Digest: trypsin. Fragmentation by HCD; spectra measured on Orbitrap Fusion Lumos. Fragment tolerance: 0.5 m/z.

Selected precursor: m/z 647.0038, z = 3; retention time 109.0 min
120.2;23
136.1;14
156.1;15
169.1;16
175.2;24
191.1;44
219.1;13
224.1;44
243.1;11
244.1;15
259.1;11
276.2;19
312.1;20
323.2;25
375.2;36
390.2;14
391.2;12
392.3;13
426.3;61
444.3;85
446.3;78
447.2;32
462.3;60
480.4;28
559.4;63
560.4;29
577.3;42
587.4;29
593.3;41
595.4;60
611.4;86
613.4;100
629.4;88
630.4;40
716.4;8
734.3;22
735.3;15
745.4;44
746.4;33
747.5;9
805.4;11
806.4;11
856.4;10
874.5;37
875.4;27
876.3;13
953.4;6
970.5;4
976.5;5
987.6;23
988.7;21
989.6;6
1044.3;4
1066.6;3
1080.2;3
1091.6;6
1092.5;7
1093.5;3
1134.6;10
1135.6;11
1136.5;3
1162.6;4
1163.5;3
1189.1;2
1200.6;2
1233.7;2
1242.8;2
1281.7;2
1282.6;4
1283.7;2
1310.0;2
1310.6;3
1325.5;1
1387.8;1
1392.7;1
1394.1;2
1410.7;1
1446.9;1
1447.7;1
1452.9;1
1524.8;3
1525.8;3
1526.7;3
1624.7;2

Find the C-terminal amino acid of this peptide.
Arginine (R)

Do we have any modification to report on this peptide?
No, there is none to report.

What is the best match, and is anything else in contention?
AFPVDQFFLEDALAVTR
Match confidence: secure

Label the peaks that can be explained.
613.4 is y6-NH3; 446.3 is y4; 559.4 is y5; 191.1 is a2; 224.1 is y4++; 745.4 is y7; 630.4 is y6; 874.5 is y8; 375.2 is y3; 447.2 is y4 isotope; 560.4 is y5 isotope; 875.4 is y8 isotope; 175.2 is y1; 987.6 is y9; 120.2 is F immonium; 276.2 is y2; 219.1 is b2; 805.4 is b7; 259.1 is y2-NH3; 856.4 is y8-H2O; 1134.6 is y10; 970.5 is y9-NH3; 1525.8 is y13 isotope; 1524.8 is y13; 1281.7 is y11

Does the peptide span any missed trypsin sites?
Missed cleavages: none.

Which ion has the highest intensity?
The peak at m/z 613.4 is the ion y6-NH3, which here means the last 6 residues (ALAVTR), charge 1+ after loss of ammonia.

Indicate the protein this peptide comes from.
Putative ATP-dependent RNA helicase DHX57 (Dhx57, Q6P5D3), residues 725 to 741.

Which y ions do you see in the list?
y1, y2, y3, y4, y5, y6, y7, y8, y9, y10, y11 and y13.